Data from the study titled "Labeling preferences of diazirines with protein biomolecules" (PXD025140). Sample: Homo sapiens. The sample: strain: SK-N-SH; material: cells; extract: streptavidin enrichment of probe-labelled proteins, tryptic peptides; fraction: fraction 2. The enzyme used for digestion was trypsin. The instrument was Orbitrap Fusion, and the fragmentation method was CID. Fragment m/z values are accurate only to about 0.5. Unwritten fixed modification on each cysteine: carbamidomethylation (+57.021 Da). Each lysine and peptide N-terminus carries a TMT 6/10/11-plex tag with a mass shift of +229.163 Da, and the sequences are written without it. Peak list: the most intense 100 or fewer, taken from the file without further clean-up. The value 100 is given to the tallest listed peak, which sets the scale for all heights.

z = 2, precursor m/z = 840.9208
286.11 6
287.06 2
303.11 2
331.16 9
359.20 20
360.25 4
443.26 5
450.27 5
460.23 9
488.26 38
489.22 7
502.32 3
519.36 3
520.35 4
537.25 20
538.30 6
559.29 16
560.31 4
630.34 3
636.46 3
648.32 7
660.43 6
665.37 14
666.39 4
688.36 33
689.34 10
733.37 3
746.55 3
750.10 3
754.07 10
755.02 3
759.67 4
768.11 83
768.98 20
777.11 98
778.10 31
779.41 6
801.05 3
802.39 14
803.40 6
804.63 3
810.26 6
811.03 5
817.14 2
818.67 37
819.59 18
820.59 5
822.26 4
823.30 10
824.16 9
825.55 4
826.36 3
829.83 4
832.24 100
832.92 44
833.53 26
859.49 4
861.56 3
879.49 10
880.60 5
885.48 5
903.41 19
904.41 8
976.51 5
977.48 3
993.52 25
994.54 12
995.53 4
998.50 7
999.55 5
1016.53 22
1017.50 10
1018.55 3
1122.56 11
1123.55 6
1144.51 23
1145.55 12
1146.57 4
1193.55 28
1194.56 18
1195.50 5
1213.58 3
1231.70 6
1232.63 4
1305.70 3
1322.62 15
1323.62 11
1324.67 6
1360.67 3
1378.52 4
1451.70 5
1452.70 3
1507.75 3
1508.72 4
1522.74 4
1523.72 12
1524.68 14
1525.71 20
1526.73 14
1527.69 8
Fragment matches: 303.11: y2 | 450.27: y3 | 537.25: y4 | 665.37: y5 | 879.49: y7 | 993.52: y8 | 1122.56: y9 | 1193.55: y10 | 1322.62: y11 | 359.20: b1 | 488.26: b2 | 559.29: b3 | 688.36: b4 | 802.39: b5 | 903.41: b6 | 1016.53: b7 | 1144.51: b8 | 1231.70: b9 | 1378.52: b10 | 768.11: b11 2+ | 286.11: y2-NH3 | 519.36: y4-H2O | 648.32: y5-NH3 | 976.51: y8-NH3 | 885.48: b6-H2O | 998.50: b7-H2O | 1213.58: b9-H2O | 1360.67: b10-H2O | 331.16: a1 | 460.23: a2 | 660.43: a4 | 832.24: parent-H2O 2+ | 360.25: b1 M+1 | 489.22: b2 M+1 | 538.30: y4 M+1 | 560.31: b3 M+1 | 666.39: y5 M+1 | 689.34: b4 M+1 | 803.40: b5 M+1 | 880.60: y7 M+1 | 904.41: b6 M+1 | 977.48: y8-NH3 M+1 | 994.54: y8 M+1 | 1017.50: b7 M+1 | 1123.55: y9 M+1 | 1145.55: b8 M+1 | 1194.56: y10 M+1 | 1232.63: b9 M+1 | 1323.62: y11 M+1
Candidate sequences:
1. EEAENTLQSFRQ, probability 0.99
Calculated mass: 1679.8318 Da
Mass error: -2.8 ppm
Matched intensity: 58%
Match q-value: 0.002
Specificity: one end was not made by the enzyme
Residues whose order the peaks leave open: none